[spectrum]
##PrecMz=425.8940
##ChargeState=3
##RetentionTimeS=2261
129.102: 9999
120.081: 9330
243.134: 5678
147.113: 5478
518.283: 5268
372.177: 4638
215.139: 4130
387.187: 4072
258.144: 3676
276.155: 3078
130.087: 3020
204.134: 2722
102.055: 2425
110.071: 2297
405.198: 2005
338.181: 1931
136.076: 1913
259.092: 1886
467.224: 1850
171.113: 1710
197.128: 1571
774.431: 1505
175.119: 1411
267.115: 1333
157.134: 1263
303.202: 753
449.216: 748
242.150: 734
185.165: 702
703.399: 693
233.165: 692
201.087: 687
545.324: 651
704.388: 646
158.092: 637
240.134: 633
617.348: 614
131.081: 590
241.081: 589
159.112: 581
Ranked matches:
- LEEISSVIEEK [0.99]
Mods: none
Formula: C55H94N12O22
Theoretical neutral mass: 1274.6606 Da
Precursor error: -0.3 ppm
Backbone bonds with an ion: 8 of 10
Protein match: ATP synthase subunit alpha (atpA, P55987)
Location: 6-16
Protein's organism: Helicobacter pylori
Residues whose order the peaks leave open: L1-E2, I4-S5
Explained peaks:
  102.055 imm. E
  129.102 y1-H2O
  130.087 y1-NH3
  147.113 y1
  215.139 a2
  241.081 internal EE-H2O
  243.134 b2
  258.144 y2-H2O
  259.092 internal EE
  276.155 y2
  372.177 b3
  387.187 y3-H2O
  405.198 y3
  518.283 y4
  617.348 y5
  704.388 y6

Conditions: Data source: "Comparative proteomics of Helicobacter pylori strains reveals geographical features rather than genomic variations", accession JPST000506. Experimental condition: organism: Helicobacter pylori. Digested with trypsin.